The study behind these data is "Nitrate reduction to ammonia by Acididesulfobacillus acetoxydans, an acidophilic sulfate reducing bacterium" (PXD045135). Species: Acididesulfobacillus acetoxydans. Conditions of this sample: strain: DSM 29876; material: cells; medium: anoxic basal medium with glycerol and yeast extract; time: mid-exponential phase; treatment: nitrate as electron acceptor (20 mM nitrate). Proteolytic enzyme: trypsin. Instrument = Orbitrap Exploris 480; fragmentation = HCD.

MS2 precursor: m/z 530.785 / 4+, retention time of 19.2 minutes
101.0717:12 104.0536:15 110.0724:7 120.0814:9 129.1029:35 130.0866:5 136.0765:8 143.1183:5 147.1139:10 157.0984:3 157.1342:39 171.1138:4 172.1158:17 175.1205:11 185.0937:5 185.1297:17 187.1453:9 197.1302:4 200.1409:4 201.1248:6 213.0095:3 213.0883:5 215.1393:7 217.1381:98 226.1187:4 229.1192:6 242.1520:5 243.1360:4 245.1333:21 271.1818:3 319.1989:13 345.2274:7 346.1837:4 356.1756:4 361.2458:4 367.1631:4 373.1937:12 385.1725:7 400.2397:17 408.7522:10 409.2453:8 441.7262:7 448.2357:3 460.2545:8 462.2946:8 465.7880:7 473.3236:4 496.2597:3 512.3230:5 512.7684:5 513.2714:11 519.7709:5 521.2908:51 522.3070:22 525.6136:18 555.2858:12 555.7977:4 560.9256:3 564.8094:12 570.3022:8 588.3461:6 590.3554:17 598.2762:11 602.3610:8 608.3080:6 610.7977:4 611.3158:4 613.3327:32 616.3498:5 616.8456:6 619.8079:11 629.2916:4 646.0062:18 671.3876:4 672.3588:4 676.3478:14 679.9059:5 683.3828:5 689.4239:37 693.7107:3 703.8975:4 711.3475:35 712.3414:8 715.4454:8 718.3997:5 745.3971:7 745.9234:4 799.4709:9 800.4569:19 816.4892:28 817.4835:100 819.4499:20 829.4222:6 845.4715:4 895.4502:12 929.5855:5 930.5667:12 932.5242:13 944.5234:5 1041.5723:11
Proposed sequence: ALLDRNPDPSPQDIKDGIR
Probability correct: 99%
Share of listed intensity explained: 22%; Backbone bonds with an ion: 11 of 18; Organism: Acididesulfobacillus acetoxydans; Neutral mass: 2119.111 Da; Order taken from the database: A1-L2, D4-N6, P7-D8, Q12-I14, G17-I18
Annotated peaks: 101.0717 imm. Q, 157.1342 a2, 175.1205 y1, 185.1297 b2, 271.1818 y2-17, 345.2274 y3, 448.2357 b8(2+), 460.2545 y4, 512.7684 y9-17(2+), 521.2908 y9(2+), 555.7977 y10-18(2+), 564.8094 y10(2+), 588.3461 y5, 608.3080 y16(3+), 613.3327 y11(2+), 646.0062 y17(3+), 683.3828 b6, 944.5234 y8, 1041.5723 y9
Further peaks fit a co-eluting peptide: MIQVQTTLK, 2+, precursor 531.31. Ions: 147.1139 y1, 245.1333 b2, 361.2458 y3, 373.1937 b3, 462.2946 y4, 590.3554 y5, 689.4239 y6, 817.4835 y7, 930.5667 y8